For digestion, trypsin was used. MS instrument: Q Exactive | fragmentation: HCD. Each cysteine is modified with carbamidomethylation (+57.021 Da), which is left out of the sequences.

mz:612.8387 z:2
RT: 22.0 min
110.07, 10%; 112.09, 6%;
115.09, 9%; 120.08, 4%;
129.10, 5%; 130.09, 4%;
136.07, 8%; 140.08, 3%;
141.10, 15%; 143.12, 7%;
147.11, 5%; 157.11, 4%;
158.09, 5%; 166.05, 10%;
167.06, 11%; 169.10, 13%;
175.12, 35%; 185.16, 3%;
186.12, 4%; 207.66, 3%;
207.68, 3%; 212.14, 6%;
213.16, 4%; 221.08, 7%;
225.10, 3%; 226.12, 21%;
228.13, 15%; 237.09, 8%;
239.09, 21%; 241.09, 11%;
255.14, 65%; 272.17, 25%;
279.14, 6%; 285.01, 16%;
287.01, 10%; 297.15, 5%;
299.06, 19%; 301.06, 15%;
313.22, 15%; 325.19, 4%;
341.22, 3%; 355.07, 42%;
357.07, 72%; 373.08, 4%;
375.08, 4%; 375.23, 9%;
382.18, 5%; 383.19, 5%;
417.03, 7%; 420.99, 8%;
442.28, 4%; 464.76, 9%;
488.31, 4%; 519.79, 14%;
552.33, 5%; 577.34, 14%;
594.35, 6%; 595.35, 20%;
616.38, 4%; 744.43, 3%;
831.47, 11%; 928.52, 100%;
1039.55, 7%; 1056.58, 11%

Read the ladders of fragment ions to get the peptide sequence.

The precursor, m/z 612.8387 with charge state 2+, has neutral mass 1223.663 Da.

y series, C-terminal end first, starting from the mass of water plus a proton (19.018):
y1 175.12: +156.10 = R
y3 375.23: +200.11 = a gap, perhaps L/I + S, or T + V
y4 488.31: +113.08 = L/I
y5 616.38: +128.07 = Q
y6 744.43: +128.05 = Q
y7 831.47: +87.04 = S
y8 928.52: +97.05 = P
y9 1056.58: +128.06 = Q
From the last y ion up to MH+: 168.09 = a gap, perhaps A + P

The b ions, taken from the N-terminus, build up from a proton (1.007):
b2 169.10: +168.09 = a gap, perhaps A + P
b3 297.15: +128.05 = Q

These singly charged ions give only part of the sequence: [168.09 Da]QPSQQL[200.11 Da]R. Any L could be I.

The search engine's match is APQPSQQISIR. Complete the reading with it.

AP accounts for the 168.09 gap (calc. 168.090).
SI accounts for the 200.11 gap (calc. 200.116).
Calculated mass 1223.662 Da; observed 1223.663 Da.

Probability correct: 99%
Explained peaks:
175.12	y1
375.23	y3
488.31	y4
616.38	y5
744.43	y6
831.47	y7
928.52	y8
464.76	y8^2
1056.58	y9
169.10	b2
297.15	b3
157.11	y1-H2O
158.09	y1-NH3
1039.55	y9-NH3
519.79	y9-H2O^2
279.14	b3-H2O
141.10	a2
112.09	Imm-R-NH3